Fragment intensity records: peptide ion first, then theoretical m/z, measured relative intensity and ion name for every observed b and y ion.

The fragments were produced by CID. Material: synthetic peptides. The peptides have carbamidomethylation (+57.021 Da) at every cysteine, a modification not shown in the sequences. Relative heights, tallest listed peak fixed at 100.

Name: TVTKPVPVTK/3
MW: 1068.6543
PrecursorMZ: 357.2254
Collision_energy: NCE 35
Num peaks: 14
174.118 3 y3²⁺
201.123 24 b2
222.644 15 y4²⁺
248.160 1 y2
313.697 9 b6²⁺
320.705 2 y6²⁺
347.229 3 y3
384.753 1 y7²⁺
435.276 100 y8²⁺
444.282 17 y4
462.282 1 b9²⁺
484.811 7 y9²⁺
626.387 5 b6
640.403 16 y6

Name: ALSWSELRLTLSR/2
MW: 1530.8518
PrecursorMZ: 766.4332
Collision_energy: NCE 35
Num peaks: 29
262.151 7 y2
272.160 11 b3
373.238 2 y6²⁺
375.235 15 y3
429.780 100 y7²⁺
458.240 7 b4
472.253 9 b8²⁺
476.283 35 y4
494.301 7 y8²⁺
528.795 7 b9²⁺
537.817 15 y9²⁺
545.272 7 b5
579.319 4 b10²⁺
589.367 70 y5
630.857 41 y10²⁺
635.861 7 b11²⁺
674.314 37 b6
679.377 4 b12²⁺
730.915 24 y12²⁺
745.468 39 y6
787.398 4 b7
858.552 26 y7
943.500 41 b8
987.595 4 y8
1056.584 17 b9
1074.627 11 y9
1157.631 28 b10
1270.715 35 b11
1357.747 63 b12

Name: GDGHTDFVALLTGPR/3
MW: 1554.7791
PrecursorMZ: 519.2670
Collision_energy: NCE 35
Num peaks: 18
272.172 5 y2
329.193 48 y3
364.227 2 y7²⁺
415.177 5 b8²⁺
430.241 33 y4
450.696 10 b9²⁺
507.238 42 b10²⁺
543.325 15 y5
544.809 3 y10²⁺
563.780 58 b11²⁺
614.304 100 b12²⁺
642.815 5 b13²⁺
656.409 4 y6
727.446 3 y7
730.279 1 b7
829.348 5 b8
900.385 7 b9
1013.469 5 b10

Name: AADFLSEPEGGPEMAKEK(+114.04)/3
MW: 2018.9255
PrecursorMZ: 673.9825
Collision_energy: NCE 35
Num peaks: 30
258.108 9 b3
261.156 4 y1
360.689 3 y5²⁺
390.198 3 y2
405.177 9 b4
425.210 1 y6²⁺
473.737 12 y7²⁺
502.247 6 y8²⁺
518.261 33 b5
530.758 9 y9²⁺
589.330 13 y4
595.280 3 y10²⁺
605.293 15 b6
643.806 100 y11²⁺
708.327 31 y12²⁺
720.371 6 y5
734.336 19 b7
808.385 78 y14²⁺
815.875 6 b16²⁺
831.388 3 b8
849.413 3 y6
880.396 9 b17²⁺
881.919 39 y15²⁺
939.433 70 y16²⁺
946.466 6 y7
960.431 1 b9
974.951 3 y17²⁺
1003.488 1 y8
1017.452 3 b10
1074.474 3 b11

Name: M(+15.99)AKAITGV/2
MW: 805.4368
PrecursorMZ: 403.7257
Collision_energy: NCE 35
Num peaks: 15
118.086 7 y1
175.108 59 y2
219.080 7 b2
276.155 53 y3
316.675 4 b6²⁺
345.186 28 b7²⁺
347.175 5 b3
389.239 4 y4
418.212 3 b4
460.277 6 y5
531.296 72 b5
588.372 17 y6
632.344 100 b6
659.409 6 y7
689.365 65 b7

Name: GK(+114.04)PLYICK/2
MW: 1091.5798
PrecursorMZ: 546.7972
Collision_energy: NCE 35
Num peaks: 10
300.167 27 b2
307.143 3 y2
420.228 3 y3
510.303 3 b4
518.286 2 y7²⁺
583.291 4 y4
673.367 3 b5
786.451 2 b6
793.428 100 y6
946.482 2 b7

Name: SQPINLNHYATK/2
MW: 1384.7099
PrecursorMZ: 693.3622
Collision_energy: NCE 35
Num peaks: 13
216.098 3 b2
480.749 2 y8²⁺
482.261 2 y4
585.817 100 y10²⁺
619.320 2 y5
653.362 1 b6
733.363 4 y6
846.447 3 y7
904.464 2 b8
960.490 8 y8
1067.527 1 b9
1138.564 1 b10
1170.627 20 y10

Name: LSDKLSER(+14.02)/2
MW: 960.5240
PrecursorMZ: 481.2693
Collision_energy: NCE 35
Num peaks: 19
189.135 31 y1
201.123 7 b2
279.168 4 b5²⁺
316.150 7 b3
318.177 10 y2
322.684 7 b6²⁺
323.698 34 y5²⁺
381.211 50 y6²⁺
387.206 3 b7²⁺
405.209 74 y3
424.727 95 y7²⁺
444.245 38 b4
518.293 100 y4
557.329 21 b5
644.361 14 b6
646.388 40 y5
761.415 28 y6
773.404 23 b7
848.447 9 y7

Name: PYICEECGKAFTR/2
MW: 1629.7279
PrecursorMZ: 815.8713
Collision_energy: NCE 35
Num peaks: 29
261.123 14 b2
276.167 4 y2
374.207 8 b3
420.213 1 y7²⁺
423.235 15 y3
484.735 2 y8²⁺
494.272 34 y4
534.238 6 b4
549.256 2 y9²⁺
622.367 7 y5
629.271 29 y10²⁺
663.281 8 b5
678.292 2 b11²⁺
679.389 26 y6
685.813 100 y11²⁺
767.345 38 y12²⁺
792.323 13 b6
839.419 38 y7
952.354 6 b7
968.462 44 y8
1009.375 2 b8
1097.504 40 y9
1137.470 18 b9
1208.507 11 b10
1257.535 73 y10
1355.576 7 b11
1370.619 23 y11
1456.624 7 b12
1533.682 2 y12

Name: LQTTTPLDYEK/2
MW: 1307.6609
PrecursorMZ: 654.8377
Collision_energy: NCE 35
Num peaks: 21
242.150 19 b2
276.155 3 y2
343.198 9 b3
382.695 3 y6²⁺
433.219 2 y7²⁺
439.219 13 y3
444.245 4 b4
534.266 4 y9²⁺
545.293 13 b5
554.246 8 y4
598.296 17 y10²⁺
642.346 21 b6
667.330 5 y5
755.430 6 b7
764.383 63 y6
865.430 24 y7
870.457 7 b8
966.478 28 y8
1033.520 2 b9
1067.526 100 y9
1162.563 4 b10

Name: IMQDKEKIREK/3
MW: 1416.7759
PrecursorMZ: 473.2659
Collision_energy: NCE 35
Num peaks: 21
147.113 3 y1
245.132 10 b2
273.174 2 y4²⁺
337.221 6 y5²⁺
373.190 3 b3
401.743 4 y6²⁺
432.257 5 y3
437.229 5 b7²⁺
465.790 25 y7²⁺
488.217 5 b4
523.304 28 y8²⁺
545.341 7 y4
571.821 5 b9²⁺
587.333 87 y9²⁺
616.312 3 b5
636.342 16 b10²⁺
652.853 100 y10²⁺
673.436 3 y5
745.355 3 b6
802.478 2 y6
873.450 2 b7

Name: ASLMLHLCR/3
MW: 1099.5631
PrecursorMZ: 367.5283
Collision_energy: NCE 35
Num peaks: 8
159.076 14 b2
272.160 1 b3
293.150 1 y4²⁺
349.692 11 y5²⁺
415.212 27 y6²⁺
471.754 100 y7²⁺
515.270 29 y8²⁺
516.285 21 b5

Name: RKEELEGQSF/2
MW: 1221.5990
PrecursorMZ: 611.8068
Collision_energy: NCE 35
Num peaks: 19
253.118 35 y2
285.203 7 b2
381.177 4 y3
393.211 4 b6²⁺
414.246 15 b3
421.722 13 b7²⁺
438.198 9 y4
485.751 51 b8²⁺
529.267 85 b9²⁺
543.289 27 b4
567.241 11 y5
656.373 42 b5
680.325 9 y6
785.415 100 b6
809.368 5 y7
842.437 25 b7
938.410 2 y8
970.495 60 b8
1057.527 4 b9